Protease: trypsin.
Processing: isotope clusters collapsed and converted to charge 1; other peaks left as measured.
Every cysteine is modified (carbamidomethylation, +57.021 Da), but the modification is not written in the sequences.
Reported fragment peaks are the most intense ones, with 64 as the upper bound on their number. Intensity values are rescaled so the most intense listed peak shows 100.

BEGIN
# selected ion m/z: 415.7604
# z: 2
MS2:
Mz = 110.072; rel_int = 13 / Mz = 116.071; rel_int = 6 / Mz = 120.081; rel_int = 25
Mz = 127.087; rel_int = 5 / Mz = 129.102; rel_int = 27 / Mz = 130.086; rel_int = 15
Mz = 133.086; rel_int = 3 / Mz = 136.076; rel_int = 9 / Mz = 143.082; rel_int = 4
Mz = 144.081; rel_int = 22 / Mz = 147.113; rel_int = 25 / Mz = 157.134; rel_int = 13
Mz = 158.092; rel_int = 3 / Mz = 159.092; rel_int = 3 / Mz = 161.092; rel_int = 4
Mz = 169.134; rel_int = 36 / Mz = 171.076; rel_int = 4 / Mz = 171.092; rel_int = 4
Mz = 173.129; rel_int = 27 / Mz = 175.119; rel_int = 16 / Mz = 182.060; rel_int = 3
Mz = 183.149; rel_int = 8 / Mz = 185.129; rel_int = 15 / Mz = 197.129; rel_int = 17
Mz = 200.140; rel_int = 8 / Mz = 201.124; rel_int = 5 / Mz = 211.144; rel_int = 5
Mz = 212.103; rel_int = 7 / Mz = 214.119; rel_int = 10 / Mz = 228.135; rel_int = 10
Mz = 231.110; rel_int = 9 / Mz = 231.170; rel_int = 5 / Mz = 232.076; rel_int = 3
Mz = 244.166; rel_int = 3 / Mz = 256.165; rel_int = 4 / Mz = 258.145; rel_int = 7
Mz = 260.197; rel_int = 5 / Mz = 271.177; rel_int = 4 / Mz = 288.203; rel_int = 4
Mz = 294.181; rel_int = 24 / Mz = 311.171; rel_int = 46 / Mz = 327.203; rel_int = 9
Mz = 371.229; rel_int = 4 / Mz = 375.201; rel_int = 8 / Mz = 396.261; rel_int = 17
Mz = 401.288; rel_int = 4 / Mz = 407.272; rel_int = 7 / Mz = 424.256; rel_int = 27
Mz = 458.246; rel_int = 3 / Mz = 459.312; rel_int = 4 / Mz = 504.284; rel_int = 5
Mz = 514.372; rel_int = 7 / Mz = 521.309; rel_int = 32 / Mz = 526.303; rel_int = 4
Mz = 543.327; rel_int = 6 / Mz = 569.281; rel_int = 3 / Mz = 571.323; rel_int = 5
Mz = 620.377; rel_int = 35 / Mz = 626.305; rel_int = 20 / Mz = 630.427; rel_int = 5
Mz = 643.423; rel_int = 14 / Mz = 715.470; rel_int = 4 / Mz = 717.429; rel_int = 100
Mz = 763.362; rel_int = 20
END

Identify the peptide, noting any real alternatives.
1) IPVNLFK, 0.99

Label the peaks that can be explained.
120.08	immonium F
129.10	y1-H2O
130.09	y1-NH3
147.11	y1
183.15	a2
211.14	b2
294.18	y2
311.17	internal PVN
327.20	internal VNL
375.20	internal NLF
396.26	a4
424.26	b4
504.28	y4-NH3
521.31	y4
571.32	internal PVNLF
620.38	y5
717.43	y6

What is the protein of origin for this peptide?
Glutathione S-transferase GST epsilon14 (A0A5Q0TZ30, Spodoptera frugiperda), residues 31 to 37 (other genes whose proteins hold it: 1).